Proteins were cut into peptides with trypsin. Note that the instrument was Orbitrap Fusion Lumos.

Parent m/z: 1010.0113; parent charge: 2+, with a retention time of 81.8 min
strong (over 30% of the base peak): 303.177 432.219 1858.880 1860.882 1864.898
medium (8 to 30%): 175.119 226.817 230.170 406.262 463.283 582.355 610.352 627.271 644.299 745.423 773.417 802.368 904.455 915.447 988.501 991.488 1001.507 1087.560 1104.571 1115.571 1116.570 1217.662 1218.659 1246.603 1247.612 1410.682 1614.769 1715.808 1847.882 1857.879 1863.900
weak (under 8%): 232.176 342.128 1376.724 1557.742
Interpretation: (tmtpro)-TGFYMSLIGTPDEQR
Assignment confidence: firm, 99%
Not ruled out: -
Modified residues: a TMTpro tag on the N-terminus
Chemical formula: C83[13C]7H140N20[15N]2O28S
Intensity explained: 47%
Stretches of unproven order: G9-T10, P11-D12
Fragment assignments: [(175.119, "y1"), (303.177, "y2"), (342.128, "internal PDE"), (406.262, "b1"), (432.219, "y3"), (463.283, "b2"), (582.355, "a3"), (610.352, "b3"), (627.271, "y5-NH3"), (644.299, "y5"), (745.423, "a4"), (773.417, "b4"), (802.368, "y7"), (904.455, "b5"), (915.447, "y8"), (991.488, "b6"), (1001.507, "precursor-NH3 2+"), (1104.571, "b7"), (1115.571, "y10"), (1116.570, "y10 isotope"), (1217.662, "b8"), (1246.603, "y11")]